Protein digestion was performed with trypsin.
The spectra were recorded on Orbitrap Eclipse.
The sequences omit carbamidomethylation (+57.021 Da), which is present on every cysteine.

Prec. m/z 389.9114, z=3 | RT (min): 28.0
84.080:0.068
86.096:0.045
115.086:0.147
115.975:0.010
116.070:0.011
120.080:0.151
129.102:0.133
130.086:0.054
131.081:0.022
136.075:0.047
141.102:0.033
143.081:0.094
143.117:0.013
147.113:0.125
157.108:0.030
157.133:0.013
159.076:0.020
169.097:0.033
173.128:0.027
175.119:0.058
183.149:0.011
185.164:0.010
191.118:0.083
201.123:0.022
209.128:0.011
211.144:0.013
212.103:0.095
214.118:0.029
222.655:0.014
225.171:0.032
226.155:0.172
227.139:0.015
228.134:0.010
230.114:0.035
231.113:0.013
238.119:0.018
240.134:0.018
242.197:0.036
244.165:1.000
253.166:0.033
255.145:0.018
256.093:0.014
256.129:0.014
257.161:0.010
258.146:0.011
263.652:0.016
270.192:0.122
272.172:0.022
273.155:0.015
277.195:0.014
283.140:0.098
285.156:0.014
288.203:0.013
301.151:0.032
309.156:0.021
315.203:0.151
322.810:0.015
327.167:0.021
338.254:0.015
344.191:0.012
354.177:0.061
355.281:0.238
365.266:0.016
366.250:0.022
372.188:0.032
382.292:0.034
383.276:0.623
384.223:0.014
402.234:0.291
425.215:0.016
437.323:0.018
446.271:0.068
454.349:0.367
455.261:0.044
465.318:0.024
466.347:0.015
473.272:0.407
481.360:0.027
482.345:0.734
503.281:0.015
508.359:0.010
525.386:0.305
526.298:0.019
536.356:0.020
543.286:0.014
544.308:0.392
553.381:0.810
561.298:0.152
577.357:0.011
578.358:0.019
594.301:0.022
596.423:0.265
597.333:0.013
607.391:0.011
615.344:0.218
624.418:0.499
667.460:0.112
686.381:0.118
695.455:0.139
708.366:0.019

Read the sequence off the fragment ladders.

For precursor m/z 389.9114 and charge 3+: neutral mass 1166.712 Da.

For the y series, read from the C-terminus and start from water plus a proton (19.018):
y1 147.113: +128.095 = K
y2 244.165: +97.052 = P
y3 315.203: +71.038 = A
y4 402.234: +87.031 = S
y5 473.272: +71.038 = A
y6 544.308: +71.036 = A
y7 615.344: +71.036 = A
y8 686.381: +71.037 = A
How far from the last y ion to MH+? 481.34 = a gap (residues unknown)

Take a proton (1.007) as the start and read the b series from the N-terminus:
b2 270.192: +269.185 = possibly L/I + R (order not shown)
b3 383.276: +113.084 = L/I
b4 482.345: +99.069 = V
b5 553.381: +71.036 = A
b6 624.418: +71.037 = A
b7 695.455: +71.037 = A

Together the steps give [269.185 Da]LVAAAASAPK, with each open stretch written as its mass. Leu and Ile weigh the same, so both are written L.

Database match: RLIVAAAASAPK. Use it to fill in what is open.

Gap 269.185 -> RL (269.185)
Its calculated mass is 1166.714 Da, and the precursor gives 1166.712.

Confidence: 99%
Assignments:
84.080: immonium K-17
86.096: immonium L/I
115.086: int(AA-28)
129.102: y1-18
130.086: y1-17
131.081: int(AS-28)
141.102: int(AP-28)
143.081: int(AA)
147.113: y1
159.076: int(AS)
169.097: int(AP)
212.103: int(AAS-18)
214.118: int(AAA)
226.155: y2-18
227.139: y2-17
228.134: y5-18^2
230.114: int(AAS)
238.119: int(SAP-18)
242.197: a2
244.165: y2
253.166: b2-17
256.129: int(SAP)
263.652: y6-18^2
270.192: b2
277.195: b5^2
285.156: int(AAAA)
301.151: int(AAAS)
315.203: y3
327.167: int(ASAP)
355.281: a3
365.266: b3-18
366.250: b3-17
383.276: b3
384.223: y4-18
402.234: y4
454.349: a4
455.261: y5-18
465.318: b4-17
473.272: y5
482.345: b4
525.386: a5
526.298: y6-18
536.356: b5-17
544.308: y6
553.381: b5
596.423: a6
597.333: y7-18
607.391: b6-17
615.344: y7
624.418: b6
667.460: a7
686.381: y8
695.455: b7